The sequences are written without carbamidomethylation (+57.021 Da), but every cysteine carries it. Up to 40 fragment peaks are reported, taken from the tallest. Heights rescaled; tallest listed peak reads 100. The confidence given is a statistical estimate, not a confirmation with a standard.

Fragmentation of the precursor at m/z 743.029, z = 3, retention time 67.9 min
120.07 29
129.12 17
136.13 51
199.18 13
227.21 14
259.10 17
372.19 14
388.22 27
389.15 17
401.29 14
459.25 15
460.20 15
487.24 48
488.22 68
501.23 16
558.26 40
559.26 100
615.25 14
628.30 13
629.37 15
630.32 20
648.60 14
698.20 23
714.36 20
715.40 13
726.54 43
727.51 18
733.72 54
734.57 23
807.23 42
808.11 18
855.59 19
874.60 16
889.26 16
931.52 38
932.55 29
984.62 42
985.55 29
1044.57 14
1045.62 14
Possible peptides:
1. (ac)-AEEENVQSNTVEEPLDLIR [99%]
Elemental formula: C93H151N25O38
Theoretical neutral mass: 2226.0652 Da
Explained intensity: 27%
Backbone bonds with an ion: 9 of 18
Source protein: U6 snRNA-associated Sm-like protein LSm3 (LSM3, A0A913X2N9)
Neutral mass: 2226.065 Da
Order taken from the database: A1-E3, Q7-V11, L15-D16, L17-R19
Identified fragments: 372.19 b3+, 401.29 y3+, 501.23 b4+, 615.25 b5+, 629.37 y5+, 714.36 b6+, 726.54 y6+, 727.51 y6+ 13C, 807.23 y14++, 855.59 y7+, 984.62 y8+, 985.55 y8+ 13C

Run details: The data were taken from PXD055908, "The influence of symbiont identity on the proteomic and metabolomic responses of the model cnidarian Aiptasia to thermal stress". The sample was taken from Exaiptasia diaphana. Recorded for this sample: material: host tissue fraction (symbionts removed). Proteins were digested with trypsin. For these measurements the instrument was Orbitrap Fusion Lumos and fragmentation was done by HCD. The fragment scans are low resolution (about ±0.5 m/z).